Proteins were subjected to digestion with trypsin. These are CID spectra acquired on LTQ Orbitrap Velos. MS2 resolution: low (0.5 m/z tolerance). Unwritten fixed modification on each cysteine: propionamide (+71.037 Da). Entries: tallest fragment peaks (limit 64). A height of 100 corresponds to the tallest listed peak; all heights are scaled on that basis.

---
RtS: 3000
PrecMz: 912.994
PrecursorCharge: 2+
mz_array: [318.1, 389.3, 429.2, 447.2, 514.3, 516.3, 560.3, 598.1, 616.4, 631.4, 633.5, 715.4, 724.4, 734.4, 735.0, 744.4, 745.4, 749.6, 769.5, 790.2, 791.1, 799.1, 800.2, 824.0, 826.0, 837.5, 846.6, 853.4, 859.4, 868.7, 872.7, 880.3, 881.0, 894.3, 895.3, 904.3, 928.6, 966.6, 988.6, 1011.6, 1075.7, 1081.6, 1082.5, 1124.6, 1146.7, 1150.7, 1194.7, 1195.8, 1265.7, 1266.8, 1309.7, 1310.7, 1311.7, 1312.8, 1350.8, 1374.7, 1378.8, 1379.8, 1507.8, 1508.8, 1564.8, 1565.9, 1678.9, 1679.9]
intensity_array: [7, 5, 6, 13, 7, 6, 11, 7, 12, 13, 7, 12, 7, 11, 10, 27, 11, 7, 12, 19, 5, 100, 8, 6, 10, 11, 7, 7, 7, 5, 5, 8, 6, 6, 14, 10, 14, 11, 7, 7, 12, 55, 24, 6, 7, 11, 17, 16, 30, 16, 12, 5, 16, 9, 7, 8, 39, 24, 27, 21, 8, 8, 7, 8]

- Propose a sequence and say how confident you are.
  VEERPIIEDIAIEGNK (90%)

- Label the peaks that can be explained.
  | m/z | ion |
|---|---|
| 799.1 | y14 2+ |
| 1081.6 | b9 |
| 1378.8 | b12 |
| 1265.7 | b11 |
| 744.4 | y7 |
| 1507.8 | b13 |
| 1082.5 | b9 isotope |
| 1379.8 | b12 isotope |
| 1508.8 | b13 isotope |
| 790.2 | y14-H2O 2+ |
| 1194.7 | b10 |
| 1195.8 | b10 isotope |
| 1311.7 | y12 |
| 1266.8 | b11 isotope |
| 631.4 | y6 |
| 447.2 | y4 |
| 734.4 | y13 2+ |
| 966.6 | b8 |
| 560.3 | y5 |
| 745.4 | y7 isotope |
| 837.5 | b7 |
| 904.3 | precursor-H2O 2+ |
| 1312.8 | y12 isotope |
| 1565.9 | b14 isotope |
| 1564.8 | b14 |
| 1679.9 | b15 isotope |
| 859.4 | y8 |
| 318.1 | y3 |
| 633.5 | b11 2+ |
| 724.4 | b6 |
| 1350.8 | a12 |
| 1678.9 | b15 |
| 988.6 | y9 |
| 514.3 | b4 |
| 429.2 | y4-H2O |

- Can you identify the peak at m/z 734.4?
  m/z 734.4 corresponds to y13 2+, i.e. the last 13 residues (RPIIEDIAIEGNK), charge 2+.

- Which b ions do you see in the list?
  b4, b6, b7, b8, b9, b10, b11, b12, b13, b14 and b15.